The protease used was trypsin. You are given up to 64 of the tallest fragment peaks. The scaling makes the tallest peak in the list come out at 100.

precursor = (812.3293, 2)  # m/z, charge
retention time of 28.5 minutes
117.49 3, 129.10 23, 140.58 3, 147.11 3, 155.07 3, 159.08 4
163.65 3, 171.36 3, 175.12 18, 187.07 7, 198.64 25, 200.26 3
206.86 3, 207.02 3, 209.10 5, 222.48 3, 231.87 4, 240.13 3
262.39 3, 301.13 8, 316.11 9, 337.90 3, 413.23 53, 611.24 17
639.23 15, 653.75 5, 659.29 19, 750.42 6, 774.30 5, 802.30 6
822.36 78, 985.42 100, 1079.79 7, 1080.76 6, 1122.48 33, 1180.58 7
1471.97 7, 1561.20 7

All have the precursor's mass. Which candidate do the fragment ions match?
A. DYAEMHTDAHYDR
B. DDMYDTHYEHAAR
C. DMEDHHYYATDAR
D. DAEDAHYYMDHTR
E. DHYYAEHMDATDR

D, namely DAEDAHYYMDHTR.

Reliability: 0.99
Annotated peaks: 159.08 -> a2, 175.12 -> y1, 187.07 -> b2, 209.10 -> internal-AH, 301.13 -> internal-HY, 316.11 -> b3, 413.23 -> y3, 611.24 -> a6, 639.23 -> b6, 659.29 -> y5, 774.30 -> a7, 802.30 -> b7, 822.36 -> y6, 985.42 -> y7, 1122.48 -> y8